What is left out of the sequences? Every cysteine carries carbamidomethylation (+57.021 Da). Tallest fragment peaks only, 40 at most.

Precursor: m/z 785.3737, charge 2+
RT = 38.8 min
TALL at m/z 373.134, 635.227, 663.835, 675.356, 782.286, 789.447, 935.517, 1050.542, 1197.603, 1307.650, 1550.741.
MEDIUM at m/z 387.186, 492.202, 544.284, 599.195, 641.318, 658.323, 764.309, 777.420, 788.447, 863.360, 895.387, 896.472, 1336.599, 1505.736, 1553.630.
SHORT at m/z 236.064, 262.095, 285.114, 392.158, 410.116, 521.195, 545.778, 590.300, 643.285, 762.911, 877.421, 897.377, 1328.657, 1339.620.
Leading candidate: DEQFDFLNDIVSK
Reliability: 99%
Modifications: none
Elemental formula: C70H104N16O25
Precursor mass error: -1.9 ppm
Matched intensity: 58%
Bonds covered: 6 of 12
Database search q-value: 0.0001
Taxon: Periconia digitata
Stretches of unproven order: D1-Q3, N8-V11, S12-K13
Identified fragments: 373.134 = b3 | 590.300 = y10-H2O²⁺ | 635.227 = b5 | 675.356 = y6 | 782.286 = b6 | 788.447 = y7 | 895.387 = b7 | 935.517 = y8 | 1050.542 = y9 | 1197.603 = y10 | 1307.650 = y11-H2O | 1336.599 = b11

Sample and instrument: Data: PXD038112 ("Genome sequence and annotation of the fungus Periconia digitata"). Sample source (organism): Periconia digitata. Sample conditions: strain: Y3 (CNCM I-4278); material: mycelium. Digested with trypsin. Data acquired on timsTOF Pro.